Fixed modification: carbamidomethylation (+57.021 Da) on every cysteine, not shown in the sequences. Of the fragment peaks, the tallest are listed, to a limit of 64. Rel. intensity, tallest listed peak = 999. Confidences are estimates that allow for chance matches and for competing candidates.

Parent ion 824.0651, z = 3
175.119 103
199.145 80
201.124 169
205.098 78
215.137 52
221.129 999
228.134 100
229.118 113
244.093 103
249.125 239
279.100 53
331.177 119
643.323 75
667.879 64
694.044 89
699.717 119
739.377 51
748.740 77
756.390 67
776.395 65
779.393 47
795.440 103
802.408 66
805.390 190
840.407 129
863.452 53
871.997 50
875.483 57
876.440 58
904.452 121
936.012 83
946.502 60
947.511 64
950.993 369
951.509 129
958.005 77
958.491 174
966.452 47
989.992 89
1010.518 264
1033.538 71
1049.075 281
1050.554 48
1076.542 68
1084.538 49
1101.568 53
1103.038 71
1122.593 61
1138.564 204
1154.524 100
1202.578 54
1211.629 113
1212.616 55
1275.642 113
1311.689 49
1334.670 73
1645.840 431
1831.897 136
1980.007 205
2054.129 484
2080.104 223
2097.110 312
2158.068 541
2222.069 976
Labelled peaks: y1 +R (175.119); y8 (840.407); y10 +AV (1010.518); y11 +Q (1138.564); y12 +H (1275.642); y17 (1831.897); y18++ +F (989.992); y21 +GGE (2222.069); b2 +TF (249.125); y12-CH4SO (1211.629); y21-CH4SO (2158.068); y21-NH3++ (1103.038); a2 (221.129); int GGE (244.093)
Interpretation: TFGGEFNETLVHQAVVAYM[Oxidation]AGGR
Reliability: highly likely
Modified residues: oxidation on M19
Share of listed intensity explained: 42%
Source protein: Large ribosomal subunit protein uL4 (rplD, Q9HWD6)
Protein positions: 17-39
Organism: Pseudomonas aeruginosa
Order not shown by the fragments: T1-F2, G3-E5, N7-V11, A14-V15, V16-G22

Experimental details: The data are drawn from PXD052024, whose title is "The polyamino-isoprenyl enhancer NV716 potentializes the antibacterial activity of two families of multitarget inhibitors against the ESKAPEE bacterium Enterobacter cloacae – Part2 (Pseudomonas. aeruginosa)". Source species: Pseudomonas aeruginosa BWHPSA046. Conditions of this sample: strain: PAO1; material: total cell lysate; extract: streptavidin enrichment of desthiobiotin-clicked proteins. Proteolysis: trypsin. Acquisition instrument: Q Exactive Plus. Fragments with a clear isotope pattern were recalculated as singly charged ions.